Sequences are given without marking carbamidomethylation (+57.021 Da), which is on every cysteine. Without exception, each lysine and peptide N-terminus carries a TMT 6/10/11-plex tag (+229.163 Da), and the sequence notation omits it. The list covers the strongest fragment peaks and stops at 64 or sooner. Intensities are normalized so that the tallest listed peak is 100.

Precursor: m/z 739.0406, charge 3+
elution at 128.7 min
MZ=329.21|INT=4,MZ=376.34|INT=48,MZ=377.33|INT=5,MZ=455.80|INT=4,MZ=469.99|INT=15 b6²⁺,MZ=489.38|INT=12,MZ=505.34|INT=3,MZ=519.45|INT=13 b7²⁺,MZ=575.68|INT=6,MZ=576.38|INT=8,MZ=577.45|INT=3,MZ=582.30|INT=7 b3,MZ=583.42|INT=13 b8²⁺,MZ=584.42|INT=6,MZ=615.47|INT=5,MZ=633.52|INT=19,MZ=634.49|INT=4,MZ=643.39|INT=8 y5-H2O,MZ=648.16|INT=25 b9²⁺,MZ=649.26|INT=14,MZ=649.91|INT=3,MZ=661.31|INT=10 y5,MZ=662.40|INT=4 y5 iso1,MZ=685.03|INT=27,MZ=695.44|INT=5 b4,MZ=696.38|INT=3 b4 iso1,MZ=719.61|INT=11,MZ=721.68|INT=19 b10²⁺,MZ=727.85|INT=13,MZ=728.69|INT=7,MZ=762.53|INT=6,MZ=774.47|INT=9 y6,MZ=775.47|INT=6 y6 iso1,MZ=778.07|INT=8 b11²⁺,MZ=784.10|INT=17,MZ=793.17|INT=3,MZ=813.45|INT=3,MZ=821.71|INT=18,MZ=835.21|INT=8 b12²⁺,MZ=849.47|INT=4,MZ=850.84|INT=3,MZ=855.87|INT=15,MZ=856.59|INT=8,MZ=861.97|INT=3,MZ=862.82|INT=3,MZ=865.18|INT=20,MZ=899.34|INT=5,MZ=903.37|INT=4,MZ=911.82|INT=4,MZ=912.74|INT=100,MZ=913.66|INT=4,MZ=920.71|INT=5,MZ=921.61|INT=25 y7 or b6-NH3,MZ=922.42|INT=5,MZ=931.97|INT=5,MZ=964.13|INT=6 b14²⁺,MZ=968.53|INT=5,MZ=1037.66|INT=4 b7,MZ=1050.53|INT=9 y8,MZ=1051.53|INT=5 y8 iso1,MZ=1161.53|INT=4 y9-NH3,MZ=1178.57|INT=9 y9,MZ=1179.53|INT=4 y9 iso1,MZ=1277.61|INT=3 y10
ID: TNHIGWVQEFLNEENR, firm, 99%
Mods: only the fixed ones | Formula: C95[13C]4H148N27[15N]O30 | Calculated mass: 2214.1021 Da | Error: -0.9 ppm | Bonds covered: 10 of 15 | Organism: Homo sapiens | Measured neutral mass: 2214.100 Da | Residues whose order the peaks leave open: T1-H3, G5-W6, N15-R16

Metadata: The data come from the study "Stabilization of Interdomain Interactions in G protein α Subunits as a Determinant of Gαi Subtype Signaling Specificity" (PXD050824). Derived from Homo sapiens. Digestion: trypsin. Precursors were fragmented using CID; instrument: Orbitrap Fusion. Fragments were measured at unit resolution, so match them within 0.5 m/z.